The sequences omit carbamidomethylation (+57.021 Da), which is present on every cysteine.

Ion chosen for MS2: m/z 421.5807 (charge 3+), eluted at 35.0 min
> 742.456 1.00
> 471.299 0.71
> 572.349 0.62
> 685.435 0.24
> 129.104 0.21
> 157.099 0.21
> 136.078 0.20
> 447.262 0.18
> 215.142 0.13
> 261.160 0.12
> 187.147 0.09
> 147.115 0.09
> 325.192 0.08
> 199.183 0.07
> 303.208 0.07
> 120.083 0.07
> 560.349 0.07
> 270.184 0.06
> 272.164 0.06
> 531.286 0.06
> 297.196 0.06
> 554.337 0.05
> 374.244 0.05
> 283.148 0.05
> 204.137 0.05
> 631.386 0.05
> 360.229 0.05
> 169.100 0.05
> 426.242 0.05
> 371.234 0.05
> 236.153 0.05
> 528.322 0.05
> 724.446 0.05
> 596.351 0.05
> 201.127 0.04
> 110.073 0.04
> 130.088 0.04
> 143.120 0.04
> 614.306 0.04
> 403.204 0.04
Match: TKPAYAAISVGGK [0.99]
Mods: none; Elemental formula: C57H95N15O17; Calculated monoisotopic mass: 1261.7030 Da; Error: +13.6 ppm; Intensity explained: 22%; Organism: Brochothrix thermosphacta; Observed mass: 1261.720 Da; Residues whose order the peaks leave open: T1-A6
Peaks accounted for:
129.104,y_1-H2O
130.088,y_1-NH3
136.078,Imm-Y
147.115,y_1
204.137,y_2
261.160,y_3
272.164,y_6-NH3++
360.229,y_4
447.262,y_5
560.349,y_6
631.386,y_7
Probable second peptide in the scan: VGITPAGVK, charge 2, m/z 421.27; its peaks: b_2 157.099, b_3 270.184, y_3 303.208, b_4 371.234, y_4 374.244, y_5 471.299, y_6 572.349, b_7 596.351, y_7 685.435, y_8 742.456

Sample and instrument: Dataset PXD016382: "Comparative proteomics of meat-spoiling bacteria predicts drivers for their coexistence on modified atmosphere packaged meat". The sample: material: bacterial cells; medium: meat simulation medium; time: exponential growth phase. Digested with trypsin. Spectra were recorded on Q Exactive HF-X using HCD fragmentation.